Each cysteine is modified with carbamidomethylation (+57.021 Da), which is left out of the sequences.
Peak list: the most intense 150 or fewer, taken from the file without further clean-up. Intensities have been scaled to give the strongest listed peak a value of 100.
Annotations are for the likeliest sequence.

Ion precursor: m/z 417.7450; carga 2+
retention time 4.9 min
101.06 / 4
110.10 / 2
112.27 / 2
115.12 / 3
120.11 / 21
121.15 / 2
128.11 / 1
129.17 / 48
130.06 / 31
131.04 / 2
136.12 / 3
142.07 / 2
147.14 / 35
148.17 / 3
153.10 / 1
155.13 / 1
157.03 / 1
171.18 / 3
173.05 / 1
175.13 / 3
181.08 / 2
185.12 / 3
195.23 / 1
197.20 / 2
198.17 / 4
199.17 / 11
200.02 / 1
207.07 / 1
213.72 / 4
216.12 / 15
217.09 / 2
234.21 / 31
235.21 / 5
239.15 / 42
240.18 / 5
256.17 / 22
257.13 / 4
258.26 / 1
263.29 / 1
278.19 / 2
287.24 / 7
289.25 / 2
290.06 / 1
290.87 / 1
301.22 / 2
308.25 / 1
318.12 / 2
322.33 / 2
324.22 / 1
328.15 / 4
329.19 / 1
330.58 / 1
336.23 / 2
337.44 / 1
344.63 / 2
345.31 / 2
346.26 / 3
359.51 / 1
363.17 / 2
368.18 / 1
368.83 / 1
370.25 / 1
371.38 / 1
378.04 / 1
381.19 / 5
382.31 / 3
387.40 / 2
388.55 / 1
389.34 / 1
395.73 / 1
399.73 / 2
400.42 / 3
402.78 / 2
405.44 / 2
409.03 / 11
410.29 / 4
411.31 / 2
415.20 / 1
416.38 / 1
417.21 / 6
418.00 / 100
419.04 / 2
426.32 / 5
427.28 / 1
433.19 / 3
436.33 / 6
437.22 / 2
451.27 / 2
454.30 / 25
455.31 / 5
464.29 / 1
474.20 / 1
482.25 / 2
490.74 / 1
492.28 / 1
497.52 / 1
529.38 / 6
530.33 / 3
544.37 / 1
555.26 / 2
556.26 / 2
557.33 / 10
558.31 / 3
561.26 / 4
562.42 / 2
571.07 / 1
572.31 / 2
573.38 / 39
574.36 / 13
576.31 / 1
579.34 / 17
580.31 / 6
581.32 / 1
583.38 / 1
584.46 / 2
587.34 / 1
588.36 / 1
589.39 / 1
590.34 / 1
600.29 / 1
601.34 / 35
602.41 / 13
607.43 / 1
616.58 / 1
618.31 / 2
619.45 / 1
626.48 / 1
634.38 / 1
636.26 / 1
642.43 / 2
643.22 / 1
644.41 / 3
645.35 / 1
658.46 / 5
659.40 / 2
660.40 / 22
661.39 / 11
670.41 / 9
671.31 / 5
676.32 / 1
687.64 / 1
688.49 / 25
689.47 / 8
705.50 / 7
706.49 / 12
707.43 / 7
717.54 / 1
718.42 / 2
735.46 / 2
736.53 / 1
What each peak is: [(147.14, "y1 +K"), (234.21, "y2 +S"), (381.19, "y3 +F"), (482.25, "y4 +T"), (579.34, "y5 +P"), (735.46, "y6 +R"), (256.17, "b2 +VR"), (454.30, "b4 +PT"), (601.34, "b5 +F"), (688.49, "b6 +S"), (129.17, "y1-H2O"), (464.29, "y4-H2O"), (239.15, "b2-NH3"), (336.23, "b3-NH3"), (436.33, "b4-H2O"), (583.38, "b5-H2O"), (670.41, "b6-H2O"), (426.32, "a4"), (409.03, "prec-H2O++"), (120.11, "immonium F"), (455.31, "b4 isotope"), (580.31, "y5 isotope"), (602.41, "b5 isotope"), (689.47, "b6 isotope"), (736.53, "y6 isotope")]
Rank 1: VRPTFSK, high, 99%
Mods: none; Monoisotopic mass: 833.4759 Da; Mass error: -0.6 ppm; Bonds covered: 6 of 6; Stretches of unproven order: none

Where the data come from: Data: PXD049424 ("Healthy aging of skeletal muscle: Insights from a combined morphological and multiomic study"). Sample source (organism): Homo sapiens. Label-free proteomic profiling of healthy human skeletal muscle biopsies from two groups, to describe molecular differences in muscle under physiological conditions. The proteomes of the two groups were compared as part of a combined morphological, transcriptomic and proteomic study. Sample details: material: skeletal muscle biopsy; clinical group: healthy (no neuromuscular disorder); extract: whole tissue protein lysate, tryptic digest. The proteins were cleaved with trypsin. Tandem mass spectra were obtained on Orbitrap Fusion Lumos by means of HCD fragmentation. MS2 resolution: low (0.5 m/z tolerance).